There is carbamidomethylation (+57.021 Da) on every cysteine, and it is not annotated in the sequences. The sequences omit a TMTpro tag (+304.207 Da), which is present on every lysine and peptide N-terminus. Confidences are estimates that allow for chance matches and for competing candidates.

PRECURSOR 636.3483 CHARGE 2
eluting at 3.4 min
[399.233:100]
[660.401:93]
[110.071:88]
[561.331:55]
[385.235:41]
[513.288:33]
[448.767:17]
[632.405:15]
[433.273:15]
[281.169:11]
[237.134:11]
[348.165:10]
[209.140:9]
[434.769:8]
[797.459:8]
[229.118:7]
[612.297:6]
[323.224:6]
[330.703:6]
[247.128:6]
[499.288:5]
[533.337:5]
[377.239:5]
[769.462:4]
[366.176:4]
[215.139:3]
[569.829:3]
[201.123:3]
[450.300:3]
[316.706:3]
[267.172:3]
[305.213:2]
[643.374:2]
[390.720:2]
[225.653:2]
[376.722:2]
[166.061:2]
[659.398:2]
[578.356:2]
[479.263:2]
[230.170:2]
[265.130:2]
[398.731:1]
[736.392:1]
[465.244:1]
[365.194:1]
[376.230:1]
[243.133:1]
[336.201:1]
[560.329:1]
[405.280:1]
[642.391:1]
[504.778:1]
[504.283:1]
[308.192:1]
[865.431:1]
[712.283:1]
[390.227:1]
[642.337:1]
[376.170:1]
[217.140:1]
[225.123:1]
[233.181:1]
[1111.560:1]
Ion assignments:
- y2 +LD, 247.128
- y3 +E, 376.170
- y5 +HV, 612.297
- b1 +Q, 433.273
- b2 +Q, 561.331
- b3 +V, 660.401
- b4 +H, 797.459
- b4(2+), 399.233
- b5(2+) +V, 448.767
- b6(2+) +E, 513.288
- b7(2+) +L, 569.829
- y2-H2O, 229.118
- b3-H2O, 642.391
- b3-NH3, 643.374
- b4-H2O(2+), 390.227
- b4-NH3(2+), 390.720
- b6-H2O(2+), 504.283
- b6-NH3(2+), 504.778
- a1, 405.280
- a2, 533.337
- a3, 632.405
- a4, 769.462
- internal VH-CO, 209.140
- internal EL-CO, 215.139
- internal EL-H2O, 225.123
- internal VH, 237.134
- internal EL, 243.133
- internal VHV, 336.201
- internal HVE-H2O, 348.165
- internal QVH, 365.194
- internal HVE, 366.176
- internal VHVE, 465.244
- internal HVEL, 479.263
- immonium H, 110.071
- intact tag, 305.213
Candidate peptides:
  QQVHVELD	0.99
Modifications: only the fixed ones
Elemental formula: C49[13C]7H91N13[15N]2O18
Calculated monoisotopic mass: 1270.6842 Da
Precursor error: -1.7 ppm
Source protein: Glial fibrillary acidic protein (GFAP, P14136)
Protein positions: 218-225
Taxon: Homo sapiens
Peptide ends: one end was not made by the enzyme

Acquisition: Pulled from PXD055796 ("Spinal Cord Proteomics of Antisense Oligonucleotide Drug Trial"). Species sampled: Homo sapiens. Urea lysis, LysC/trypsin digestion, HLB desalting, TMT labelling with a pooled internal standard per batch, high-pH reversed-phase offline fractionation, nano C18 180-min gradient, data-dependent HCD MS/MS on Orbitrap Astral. Sample details: run type: fraction series; material: spinal cord tissue; extract: high-pH reversed-phase peptide fraction; fraction: 06. Cleavage enzyme: trypsin. Instrument = Orbitrap Astral; fragmentation = HCD.